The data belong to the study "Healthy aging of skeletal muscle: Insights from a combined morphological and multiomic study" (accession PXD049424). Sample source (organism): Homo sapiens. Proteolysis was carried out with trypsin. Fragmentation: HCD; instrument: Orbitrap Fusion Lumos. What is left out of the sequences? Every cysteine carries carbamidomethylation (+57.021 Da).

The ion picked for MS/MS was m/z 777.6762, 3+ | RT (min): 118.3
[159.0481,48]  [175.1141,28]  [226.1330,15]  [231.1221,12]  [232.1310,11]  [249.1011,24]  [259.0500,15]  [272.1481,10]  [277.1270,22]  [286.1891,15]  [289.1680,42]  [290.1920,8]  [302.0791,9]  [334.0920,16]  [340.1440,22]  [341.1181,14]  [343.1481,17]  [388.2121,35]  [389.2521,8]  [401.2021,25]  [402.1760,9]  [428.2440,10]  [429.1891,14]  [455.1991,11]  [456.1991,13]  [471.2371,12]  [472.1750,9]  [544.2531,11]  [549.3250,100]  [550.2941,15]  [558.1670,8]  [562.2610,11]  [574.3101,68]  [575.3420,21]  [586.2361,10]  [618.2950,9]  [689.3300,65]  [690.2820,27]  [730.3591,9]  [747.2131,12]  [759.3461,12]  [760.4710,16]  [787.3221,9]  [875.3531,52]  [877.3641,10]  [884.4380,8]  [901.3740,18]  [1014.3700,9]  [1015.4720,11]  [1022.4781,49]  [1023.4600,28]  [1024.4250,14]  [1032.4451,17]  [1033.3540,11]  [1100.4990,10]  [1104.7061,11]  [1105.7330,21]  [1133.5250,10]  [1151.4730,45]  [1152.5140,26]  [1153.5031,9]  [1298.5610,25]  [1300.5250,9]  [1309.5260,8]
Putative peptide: EFGIDPQN(deam)MFEFWDWVGGR
Probability: 40%
Alternatives: EFGIDPQ(deam)NMFEFWDWVGGR [35%]; EFGIDPQNMFEFWDWVGGR via the M+1 peak [10%]
Species: Homo sapiens
Fragment assignments (first sequence): y5 at 574.3101; y6 at 689.3300; y8 at 1022.4781; y3 at 289.1680; y1 at 175.1141; y10 at 1298.5610; b2 at 277.1270; y7-H2O^2+ at 429.1891; b5-H2O at 544.2531; b5 at 562.2610; y2 at 232.1310; y9-H2O at 1133.5250; b11 at 1309.5260